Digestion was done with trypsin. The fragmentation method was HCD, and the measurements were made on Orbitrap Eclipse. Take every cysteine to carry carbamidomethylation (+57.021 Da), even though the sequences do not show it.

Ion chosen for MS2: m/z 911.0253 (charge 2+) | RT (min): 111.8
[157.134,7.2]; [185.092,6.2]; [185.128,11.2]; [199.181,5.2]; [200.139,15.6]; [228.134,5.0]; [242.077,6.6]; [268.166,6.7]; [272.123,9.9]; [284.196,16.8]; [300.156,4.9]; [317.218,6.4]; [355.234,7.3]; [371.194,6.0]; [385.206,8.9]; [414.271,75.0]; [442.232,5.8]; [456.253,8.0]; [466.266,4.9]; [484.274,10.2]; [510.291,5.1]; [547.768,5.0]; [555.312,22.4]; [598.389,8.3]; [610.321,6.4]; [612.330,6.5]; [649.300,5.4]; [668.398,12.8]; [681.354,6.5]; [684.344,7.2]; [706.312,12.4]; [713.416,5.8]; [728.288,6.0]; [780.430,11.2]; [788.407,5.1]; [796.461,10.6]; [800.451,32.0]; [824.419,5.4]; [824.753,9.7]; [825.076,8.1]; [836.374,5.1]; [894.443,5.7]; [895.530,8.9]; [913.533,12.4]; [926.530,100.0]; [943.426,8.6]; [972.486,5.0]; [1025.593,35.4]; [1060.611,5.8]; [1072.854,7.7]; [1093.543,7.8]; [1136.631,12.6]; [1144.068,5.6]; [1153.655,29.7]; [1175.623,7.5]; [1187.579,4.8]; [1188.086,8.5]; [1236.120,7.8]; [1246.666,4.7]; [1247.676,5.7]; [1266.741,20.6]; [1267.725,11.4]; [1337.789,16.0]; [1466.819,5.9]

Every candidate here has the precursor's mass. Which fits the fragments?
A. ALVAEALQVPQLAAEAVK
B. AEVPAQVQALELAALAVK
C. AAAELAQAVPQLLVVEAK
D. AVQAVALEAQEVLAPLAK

ALVAEALQVPQLAAEAVK, labeled A.

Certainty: 99%
Peak identities:
- a2, 157.134
- b2, 185.128
- QV-CO internal, 200.139
- QV internal, 228.134
- AEA internal, 272.123
- b3, 284.196
- VAE internal, 300.156
- y3, 317.218
- b4, 355.234
- VAEA internal, 371.194
- AEAL internal, 385.206
- EALQ internal, 442.232
- b5-H2O, 466.266
- b5, 484.274
- b6, 555.312
- PQLAAE internal, 610.321
- b7, 668.398
- b8, 796.461
- b9, 895.530
- y9, 926.530
- y10, 1025.593
- y11-NH3, 1136.631
- y11, 1153.655
- y12, 1266.741
- y13, 1337.789
- y14, 1466.819
Likely co-fragmented peptide: GSDPSTNQRPPSEMADFLSDAIPGLK [z=3] - y4 414.271, y6 598.389, y7 713.416, y8 800.451, y9 913.533, b9 943.426, y11 1175.623, y12 1246.666